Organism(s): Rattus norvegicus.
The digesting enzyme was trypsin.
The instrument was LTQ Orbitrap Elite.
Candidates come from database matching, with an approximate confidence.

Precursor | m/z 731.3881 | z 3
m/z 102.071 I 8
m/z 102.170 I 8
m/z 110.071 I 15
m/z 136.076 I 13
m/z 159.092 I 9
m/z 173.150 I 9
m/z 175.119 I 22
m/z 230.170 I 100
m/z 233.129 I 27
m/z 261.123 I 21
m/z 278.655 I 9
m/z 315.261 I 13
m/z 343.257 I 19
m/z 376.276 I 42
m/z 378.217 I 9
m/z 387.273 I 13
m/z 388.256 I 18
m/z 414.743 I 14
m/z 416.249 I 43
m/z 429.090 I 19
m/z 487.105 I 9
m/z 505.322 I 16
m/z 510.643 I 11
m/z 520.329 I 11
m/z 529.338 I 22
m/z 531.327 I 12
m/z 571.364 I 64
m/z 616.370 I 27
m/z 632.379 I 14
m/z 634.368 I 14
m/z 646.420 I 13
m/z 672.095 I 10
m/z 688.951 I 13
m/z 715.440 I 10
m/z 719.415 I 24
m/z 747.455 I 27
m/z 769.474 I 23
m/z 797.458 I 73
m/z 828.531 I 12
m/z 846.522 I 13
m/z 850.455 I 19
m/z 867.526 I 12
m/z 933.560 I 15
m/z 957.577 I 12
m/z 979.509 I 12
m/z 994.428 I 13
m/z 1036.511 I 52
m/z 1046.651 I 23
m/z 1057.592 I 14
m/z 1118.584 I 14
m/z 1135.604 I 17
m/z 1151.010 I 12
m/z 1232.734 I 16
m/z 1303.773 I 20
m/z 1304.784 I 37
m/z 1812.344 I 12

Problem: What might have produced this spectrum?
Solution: [TMT6plex]-LLDPEPYVGEMSTATLAR
Probability: 0.99

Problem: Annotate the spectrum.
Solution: 175.119 [y_1]; 531.327 [y_5]; 632.379 [y_6]; 719.415 [y_7]; 850.455 [y_8]; 979.509 [y_9]; 1036.511 [y_10]; 1135.604 [y_11]; 343.257 [b_1]; 571.364 [b_3]; 797.458 [b_5]; 1057.592 [b_7]; 315.261 [a_1]; 769.474 [a_5]; 136.076 [Imm-Y]; 230.170 [whole tag]

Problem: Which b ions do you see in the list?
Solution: b1, b3, b5 and b7.

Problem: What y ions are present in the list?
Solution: y1, y5, y6, y7, y8, y9, y10 and y11.

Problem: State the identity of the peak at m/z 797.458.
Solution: m/z 797.458 corresponds to b_5, i.e. the first 5 residues (LLDPE), charge 1+.